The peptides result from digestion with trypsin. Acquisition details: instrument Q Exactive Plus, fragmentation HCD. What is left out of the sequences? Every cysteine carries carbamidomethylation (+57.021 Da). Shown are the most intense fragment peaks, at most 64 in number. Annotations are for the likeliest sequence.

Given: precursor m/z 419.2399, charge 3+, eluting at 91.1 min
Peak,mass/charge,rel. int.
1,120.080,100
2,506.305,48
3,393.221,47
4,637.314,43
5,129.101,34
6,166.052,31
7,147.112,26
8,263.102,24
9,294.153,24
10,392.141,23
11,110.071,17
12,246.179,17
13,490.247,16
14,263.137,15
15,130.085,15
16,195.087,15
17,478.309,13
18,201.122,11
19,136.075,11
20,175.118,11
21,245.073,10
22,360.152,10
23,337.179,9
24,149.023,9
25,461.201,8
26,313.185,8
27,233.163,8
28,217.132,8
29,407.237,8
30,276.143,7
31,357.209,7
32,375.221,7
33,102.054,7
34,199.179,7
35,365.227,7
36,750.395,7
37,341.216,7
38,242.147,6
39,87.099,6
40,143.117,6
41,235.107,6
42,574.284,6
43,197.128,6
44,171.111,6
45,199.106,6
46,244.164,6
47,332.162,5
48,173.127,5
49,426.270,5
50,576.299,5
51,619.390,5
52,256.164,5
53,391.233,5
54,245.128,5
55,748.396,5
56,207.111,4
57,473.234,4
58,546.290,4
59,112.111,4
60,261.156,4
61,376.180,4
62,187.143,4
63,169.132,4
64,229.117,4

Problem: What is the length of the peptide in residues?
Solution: 11 amino acid residues.

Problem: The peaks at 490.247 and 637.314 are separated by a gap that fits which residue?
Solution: A difference of 147.067 is observed; it matches phenylalanine (F), residue mass 147.068.

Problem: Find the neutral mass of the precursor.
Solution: Using (m/z − 1.00728) × 3, the mass is 1254.698 Da.

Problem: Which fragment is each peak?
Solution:
| m/z | ion |
|---|---|
| 102.054 | immonium E |
| 110.071 | immonium H |
| 120.080 | immonium F |
| 129.101 | y1-H2O |
| 130.085 | y1-NH3 |
| 147.112 | y1 |
| 195.087 | b2 |
| 201.122 | int(EV-CO) |
| 229.117 | int(EV) |
| 233.163 | int(IF-CO) |
| 235.107 | int(FD-CO) |
| 245.073 | int(DE) |
| 246.179 | y2 |
| 256.164 | int(GVV) |
| 261.156 | int(IF) |
| 263.102 | int(FD) |
| 276.143 | b3-H2O |
| 294.153 | b3 |
| 357.209 | y3-H2O |
| 365.227 | a4 |
| 375.221 | y3 |
| 392.141 | int(FDE) |
| 393.221 | b4 |
| 478.309 | a5 |
| 490.247 | y4 |
| 506.305 | b5 |
| 546.290 | b10-H2O^2+ |
| 619.390 | b6 |
| 637.314 | y5 |
| 750.395 | y6 |

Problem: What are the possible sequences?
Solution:
1. HGVVLIFDEVK	secure

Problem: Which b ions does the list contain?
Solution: b2, b3, b4, b5 and b6.

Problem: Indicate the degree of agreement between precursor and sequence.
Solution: Using the theoretical m/z of 419.2397, one obtains an error of +0.5 ppm.